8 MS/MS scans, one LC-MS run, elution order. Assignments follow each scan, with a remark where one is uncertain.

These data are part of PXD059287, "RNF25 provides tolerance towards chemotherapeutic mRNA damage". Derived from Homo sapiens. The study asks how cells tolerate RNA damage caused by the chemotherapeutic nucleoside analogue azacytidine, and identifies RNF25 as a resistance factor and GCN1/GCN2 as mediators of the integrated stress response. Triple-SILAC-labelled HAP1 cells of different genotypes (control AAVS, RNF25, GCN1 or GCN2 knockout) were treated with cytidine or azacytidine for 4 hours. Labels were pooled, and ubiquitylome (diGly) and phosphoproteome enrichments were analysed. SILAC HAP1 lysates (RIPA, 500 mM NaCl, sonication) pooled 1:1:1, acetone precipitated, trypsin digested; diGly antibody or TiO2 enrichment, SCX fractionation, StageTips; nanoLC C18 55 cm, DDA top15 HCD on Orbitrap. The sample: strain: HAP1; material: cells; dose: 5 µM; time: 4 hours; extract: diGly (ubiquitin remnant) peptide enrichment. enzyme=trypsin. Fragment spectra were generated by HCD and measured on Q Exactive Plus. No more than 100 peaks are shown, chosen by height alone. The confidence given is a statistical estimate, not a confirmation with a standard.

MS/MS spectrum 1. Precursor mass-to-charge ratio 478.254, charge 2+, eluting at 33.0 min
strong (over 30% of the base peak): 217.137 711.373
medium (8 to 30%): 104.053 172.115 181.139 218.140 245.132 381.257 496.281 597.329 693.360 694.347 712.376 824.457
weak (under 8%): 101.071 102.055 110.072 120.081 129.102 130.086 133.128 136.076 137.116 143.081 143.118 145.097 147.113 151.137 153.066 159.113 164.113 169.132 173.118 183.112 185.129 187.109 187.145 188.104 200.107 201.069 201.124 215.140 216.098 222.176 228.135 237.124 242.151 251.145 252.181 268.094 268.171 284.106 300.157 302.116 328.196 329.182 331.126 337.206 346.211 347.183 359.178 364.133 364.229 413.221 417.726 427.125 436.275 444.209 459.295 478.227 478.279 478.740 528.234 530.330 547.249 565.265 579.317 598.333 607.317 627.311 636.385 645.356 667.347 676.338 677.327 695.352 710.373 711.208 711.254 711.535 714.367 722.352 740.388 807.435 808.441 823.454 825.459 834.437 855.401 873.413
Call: MINTDLSR(+6.02)
Confidence in the match: 0.99
From protein: Large ribosomal subunit protein uL4 (RPL4, P36578)
Taxon: Homo sapiens
Interpreted peaks: 181.139 [y1], 268.171 [y2], 381.257 [y3], 496.281 [y4], 597.329 [y5], 711.373 [y6], 824.457 [y7], 245.132 [b2], 359.178 [b3], 164.113 [y1-17], 251.145 [y2-17], 364.229 [y3-17], 579.317 [y5-18], 693.360 [y6-18], 694.347 [y6-17], 347.183 [y6-18(2+)], 807.435 [y7-17], 217.137 [a2], 183.112 [LS-18 internal], 188.104 [NT-28 internal], 201.124 [LS internal], 216.098 [NT internal], 228.135 [IN internal], 329.182 [INT internal], 331.126 [NTD internal], 444.209 [INTD internal], 104.053 [immonium M], 218.140 [a2+i], 598.333 [y5+i], 695.352 [y6-17+i], 712.376 [y6+i], 808.441 [y7-17+i], 825.459 [y7+i]

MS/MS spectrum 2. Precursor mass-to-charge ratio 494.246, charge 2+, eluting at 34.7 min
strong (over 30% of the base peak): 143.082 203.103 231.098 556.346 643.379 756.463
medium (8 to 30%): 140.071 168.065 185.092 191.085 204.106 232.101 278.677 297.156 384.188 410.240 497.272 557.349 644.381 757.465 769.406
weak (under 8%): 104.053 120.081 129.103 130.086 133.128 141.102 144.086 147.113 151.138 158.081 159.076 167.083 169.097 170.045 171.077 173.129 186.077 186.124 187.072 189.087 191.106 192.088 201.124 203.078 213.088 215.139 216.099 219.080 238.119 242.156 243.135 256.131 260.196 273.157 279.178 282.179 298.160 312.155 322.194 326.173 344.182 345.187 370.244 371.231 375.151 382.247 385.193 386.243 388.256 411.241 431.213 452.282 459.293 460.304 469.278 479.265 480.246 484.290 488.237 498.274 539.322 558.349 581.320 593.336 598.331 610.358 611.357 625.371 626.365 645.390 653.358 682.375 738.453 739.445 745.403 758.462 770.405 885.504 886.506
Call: SMSTEGLMK(+4.03)
Confidence in the match: 0.65
Interpreted peaks: 151.138 [y1], 282.179 [y2], 452.282 [y4], 682.375 [y6], 769.406 [y7], 219.080 [b2], 133.128 [y1-18], 191.085 [a2], 104.053 [immonium M], 192.088 [a2+i], 770.405 [y7+i]

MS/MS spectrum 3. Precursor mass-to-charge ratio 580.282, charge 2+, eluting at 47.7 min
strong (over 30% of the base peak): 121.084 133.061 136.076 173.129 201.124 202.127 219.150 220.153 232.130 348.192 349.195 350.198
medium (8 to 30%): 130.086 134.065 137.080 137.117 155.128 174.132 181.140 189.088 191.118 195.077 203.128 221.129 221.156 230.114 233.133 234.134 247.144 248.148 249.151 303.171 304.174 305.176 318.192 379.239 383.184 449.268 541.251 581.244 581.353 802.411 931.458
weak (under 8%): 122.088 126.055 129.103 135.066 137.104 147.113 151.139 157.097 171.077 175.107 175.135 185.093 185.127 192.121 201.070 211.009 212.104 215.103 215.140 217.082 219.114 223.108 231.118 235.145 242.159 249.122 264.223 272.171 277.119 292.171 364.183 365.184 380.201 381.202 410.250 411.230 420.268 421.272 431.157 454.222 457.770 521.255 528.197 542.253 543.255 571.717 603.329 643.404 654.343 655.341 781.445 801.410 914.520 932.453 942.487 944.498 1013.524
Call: TQEFLSAC[+125.0477]K[+8.0142]
Confidence in the match: 0.90
From protein: Syntaxin-5 (STX5, Q13190)
Taxon: Homo sapiens
Interpreted peaks: 155.128 [y1], 383.184 [y2], 454.222 [y3], 541.251 [y4], 654.343 [y5], 801.410 [y6], 230.114 [b2], 137.117 [y1-18], 212.104 [b2-18], 231.118 [b2+i], 542.253 [y4+i], 543.255 [y4+2i], 655.341 [y5+i]

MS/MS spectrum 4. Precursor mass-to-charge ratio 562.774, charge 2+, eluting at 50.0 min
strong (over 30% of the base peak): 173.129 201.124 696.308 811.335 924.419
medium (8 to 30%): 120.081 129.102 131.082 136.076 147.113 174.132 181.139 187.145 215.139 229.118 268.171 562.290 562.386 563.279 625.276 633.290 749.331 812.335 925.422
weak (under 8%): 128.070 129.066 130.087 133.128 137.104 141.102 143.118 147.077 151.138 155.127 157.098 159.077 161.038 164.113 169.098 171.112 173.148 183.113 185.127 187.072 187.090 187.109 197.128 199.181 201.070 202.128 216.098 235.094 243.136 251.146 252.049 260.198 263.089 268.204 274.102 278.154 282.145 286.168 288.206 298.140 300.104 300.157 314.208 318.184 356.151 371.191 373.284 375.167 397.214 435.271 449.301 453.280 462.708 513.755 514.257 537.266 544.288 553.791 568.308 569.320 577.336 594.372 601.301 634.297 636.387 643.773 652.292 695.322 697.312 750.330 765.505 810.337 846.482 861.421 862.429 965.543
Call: SLLDAC[+125.0477]ESR[+6.0201]
Confidence in the match: 0.90
From protein: Spectrin beta chain, non-erythrocytic 1 (SPTBN1, Q01082)
Taxon: Homo sapiens
Interpreted peaks: 181.139 [y1], 268.171 [y2], 397.214 [y3], 625.276 [y4], 696.308 [y5], 811.335 [y6], 924.419 [y7], 462.708 [y7(2+)], 201.124 [b2], 314.208 [b3], 164.113 [y1-17], 251.146 [y2-17], 183.113 [b2-18], 173.129 [a2], 159.077 [DA-28 internal], 187.072 [DA internal], 229.118 [LD internal], 300.104 [AC[+125.0477] internal], 300.157 [LDA internal], 174.132 [a2+i], 202.128 [b2+i], 697.312 [y5+i], 812.335 [y6+i], 925.422 [y7+i]

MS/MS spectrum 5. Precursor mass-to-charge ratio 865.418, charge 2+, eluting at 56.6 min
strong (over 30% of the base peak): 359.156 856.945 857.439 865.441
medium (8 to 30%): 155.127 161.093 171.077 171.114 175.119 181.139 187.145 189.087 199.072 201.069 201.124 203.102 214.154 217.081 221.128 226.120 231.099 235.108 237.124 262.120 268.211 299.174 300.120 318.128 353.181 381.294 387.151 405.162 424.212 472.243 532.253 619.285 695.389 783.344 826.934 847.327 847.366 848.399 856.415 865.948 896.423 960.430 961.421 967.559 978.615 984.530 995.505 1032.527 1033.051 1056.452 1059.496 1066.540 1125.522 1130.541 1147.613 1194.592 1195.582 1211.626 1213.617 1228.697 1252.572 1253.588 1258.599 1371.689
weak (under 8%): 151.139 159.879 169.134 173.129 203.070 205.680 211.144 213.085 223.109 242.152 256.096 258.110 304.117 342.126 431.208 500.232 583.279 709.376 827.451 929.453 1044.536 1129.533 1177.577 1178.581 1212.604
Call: TEQLQAVLC[+125.0477]STM[+15.9949]EK[+8.0142]
Confidence in the match: 0.90
From protein: WD repeat-containing protein 18 (WDR18, Q9BV38)
Taxon: Homo sapiens
Interpreted peaks: 155.127 [y1], 431.208 [y3], 532.253 [y4], 619.285 [y5], 847.327 [y6], 960.430 [y7], 1059.496 [y8], 1130.541 [y9], 1258.599 [y10], 1371.689 [y11], 231.099 [b2], 359.156 [b3], 472.243 [b4], 783.344 [y6-64], 995.505 [y8-64], 1066.540 [y9-64], 1194.592 [y10-64], 213.085 [b2-18], 342.126 [b3-17], 583.279 [b5-17], 203.102 [a2], 856.415 [parent-18(2+)], 299.174 [QAV internal]

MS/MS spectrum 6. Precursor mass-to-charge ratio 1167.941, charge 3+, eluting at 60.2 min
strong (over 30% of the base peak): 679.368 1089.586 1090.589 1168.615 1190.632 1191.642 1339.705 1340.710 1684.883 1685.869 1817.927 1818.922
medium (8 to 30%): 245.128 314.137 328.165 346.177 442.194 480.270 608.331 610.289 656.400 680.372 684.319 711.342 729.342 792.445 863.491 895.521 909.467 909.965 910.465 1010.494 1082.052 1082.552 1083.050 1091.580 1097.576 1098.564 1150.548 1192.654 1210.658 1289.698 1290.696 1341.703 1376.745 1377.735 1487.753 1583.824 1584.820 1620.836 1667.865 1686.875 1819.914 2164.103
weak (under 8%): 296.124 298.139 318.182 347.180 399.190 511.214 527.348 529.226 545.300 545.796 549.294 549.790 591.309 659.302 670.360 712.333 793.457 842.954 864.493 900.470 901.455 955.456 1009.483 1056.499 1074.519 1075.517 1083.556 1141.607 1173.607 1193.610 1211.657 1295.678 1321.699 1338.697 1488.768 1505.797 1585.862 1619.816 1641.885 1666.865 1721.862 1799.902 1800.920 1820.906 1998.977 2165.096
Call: TPK(+4.03)PVEPAASDLEPFTPTDQSVTPEAIAQGGQSK(+4.03)
Confidence in the match: 0.99
From protein: Mediator of DNA damage checkpoint protein 1 (MDC1, Q14676)
Taxon: Homo sapiens
Interpreted peaks: 480.270 [y5], 608.331 [y6], 679.368 [y7], 792.445 [y8], 863.491 [y9], 1089.586 [y11], 545.300 [y11(2+)], 1190.632 [y12], 1289.698 [y13], 1376.745 [y14], 1619.816 [y16], 1817.927 [y18], 909.467 [y18(2+)], 1082.052 [y21(2+)], 527.348 [b5], 656.400 [b6], 895.521 [b9], 1097.576 [b11], 549.294 [b11(2+)], 1210.658 [b12], 1339.705 [b13], 670.360 [b13(2+)], 1583.824 [b15], 1684.883 [b16], 842.954 [b16(2+)], 591.309 [y6-17], 1173.607 [y12-17], 1487.753 [y15-17], 1799.902 [y18-18], 1800.920 [y18-17], 900.470 [y18-18(2+)], 1321.699 [b13-18], 1666.865 [b16-18], 1667.865 [b16-17], 245.128 [PF internal], 296.124 [PTD-18 internal], 298.139 [EPA internal], 314.137 [PTD internal], 328.165 [PFT-18 internal], 346.177 [PFT internal], 399.190 [TPEA internal], 442.194 [PTDQ internal], 529.226 [PTDQS internal], 659.302 [PFTPTD internal], 347.180 [PFT internal+i], 549.790 [b11(2+)+i], 680.372 [y7+i], 864.493 [y9+i], 909.965 [y18(2+)+i], 910.465 [y18(2+)+2i], 1082.552 [y21(2+)+i], 1083.050 [y21(2+)+2i], 1083.556 [y21(2+)+3i], 1090.589 [y11+i], 1191.642 [y12+i], 1192.654 [y12+2i], 1211.657 [b12+i], 1290.696 [y13+i], 1340.710 [b13+i], 1341.703 [b13+2i], 1488.768 [y15-17+i], 1584.820 [b15+i], 1818.922 [y18+i], 1819.914 [y18+2i], 1820.906 [y18+3i]

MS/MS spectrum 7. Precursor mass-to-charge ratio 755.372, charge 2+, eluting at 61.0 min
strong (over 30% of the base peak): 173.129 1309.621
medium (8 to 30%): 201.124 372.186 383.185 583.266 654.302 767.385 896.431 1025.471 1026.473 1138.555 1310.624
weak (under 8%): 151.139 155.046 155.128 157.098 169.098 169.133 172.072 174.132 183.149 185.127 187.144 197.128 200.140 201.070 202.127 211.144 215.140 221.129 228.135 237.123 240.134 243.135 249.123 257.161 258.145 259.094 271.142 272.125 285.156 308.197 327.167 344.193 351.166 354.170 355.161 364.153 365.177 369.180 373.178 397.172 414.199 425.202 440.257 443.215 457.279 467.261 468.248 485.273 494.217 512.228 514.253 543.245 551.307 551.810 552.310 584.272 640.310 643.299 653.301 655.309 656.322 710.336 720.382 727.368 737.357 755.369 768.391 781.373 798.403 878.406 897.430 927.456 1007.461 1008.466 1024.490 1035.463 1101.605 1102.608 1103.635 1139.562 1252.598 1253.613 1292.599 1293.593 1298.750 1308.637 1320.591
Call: TVGNIEELAAEC[+125.0477]K[+8.0142]
Confidence in the match: 0.90
From protein: Dehydrogenase/reductase SDR family member 11 (DHRS11, Q6UWP2)
Taxon: Homo sapiens
Interpreted peaks: 155.128 [y1], 383.185 [y2], 512.228 [y3], 583.266 [y4], 654.302 [y5], 767.385 [y6], 896.431 [y7], 1025.471 [y8], 1138.555 [y9], 1252.598 [y10], 1309.621 [y11], 201.124 [b2], 258.145 [b3], 372.186 [b4], 485.273 [b5], 365.177 [y2-18], 494.217 [y3-18], 1007.461 [y8-18], 1292.599 [y11-17], 240.134 [b3-18], 355.161 [b4-17], 467.261 [b5-18], 468.248 [b5-17], 173.129 [a2], 344.193 [a4], 457.279 [a5], 755.369 [parent(2+)], 157.098 [VG internal], 172.072 [GN internal], 185.127 [LA internal], 200.140 [NI-28 internal], 215.140 [IE-28 internal], 228.135 [NI internal], 243.135 [IE internal], 259.094 [EE internal], 271.142 [VGN internal], 272.125 [AAE internal], 285.156 [GNI internal], 414.199 [GNIE internal], 443.215 [EELA internal], 174.132 [a2+i], 202.127 [b2+i], 584.272 [y4+i], 655.309 [y5+i], 768.391 [y6+i], 897.430 [y7+i], 1008.466 [y8-18+i], 1026.473 [y8+i], 1139.562 [y9+i], 1293.593 [y11-17+i], 1310.624 [y11+i]

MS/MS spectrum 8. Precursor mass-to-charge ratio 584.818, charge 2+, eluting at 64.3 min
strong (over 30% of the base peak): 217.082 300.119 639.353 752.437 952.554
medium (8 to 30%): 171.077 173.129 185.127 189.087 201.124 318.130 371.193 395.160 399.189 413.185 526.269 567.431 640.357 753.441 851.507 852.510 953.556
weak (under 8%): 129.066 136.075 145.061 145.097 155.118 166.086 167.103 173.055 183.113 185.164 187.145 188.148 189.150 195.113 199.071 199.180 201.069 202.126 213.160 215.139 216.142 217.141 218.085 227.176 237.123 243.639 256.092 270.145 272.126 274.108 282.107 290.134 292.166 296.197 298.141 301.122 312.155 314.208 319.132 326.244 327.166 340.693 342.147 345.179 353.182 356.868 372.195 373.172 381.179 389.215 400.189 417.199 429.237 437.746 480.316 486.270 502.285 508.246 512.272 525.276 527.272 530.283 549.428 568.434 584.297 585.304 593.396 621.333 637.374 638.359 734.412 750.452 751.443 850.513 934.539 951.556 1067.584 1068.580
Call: TDTVLILC[+125.0477]R[+10.0083]
Confidence in the match: 0.90
From protein: Calcyclin-binding protein (CACYBP, Q9HB71)
Taxon: Homo sapiens
Interpreted peaks: 185.127 [y1], 413.185 [y2], 526.269 [y3], 639.353 [y4], 752.437 [y5], 851.507 [y6], 952.554 [y7], 1067.584 [y8], 217.082 [b2], 318.130 [b3], 417.199 [b4], 530.283 [b5], 934.539 [y7-18], 199.071 [b2-18], 300.119 [b3-18], 399.189 [b4-18], 512.272 [b5-18], 189.087 [a2], 290.134 [a3], 502.285 [a5], 173.129 [TV-28 internal], 183.113 [TV-18 internal], 185.164 [VL-28 internal], 199.180 [LI-28 internal], 201.124 [TV internal], 213.160 [VL internal], 227.176 [LI internal], 296.197 [TVL-18 internal], 314.208 [TVL internal], 326.244 [VLI internal], 342.147 [LC[+125.0477] internal], 429.237 [DTVL internal], 202.126 [TV internal+i], 218.085 [b2+i], 301.122 [b3-18+i], 319.132 [b3+i], 400.189 [b4-18+i], 527.272 [y3+i], 640.357 [y4+i], 753.441 [y5+i], 852.510 [y6+i], 953.556 [y7+i], 1068.580 [y8+i]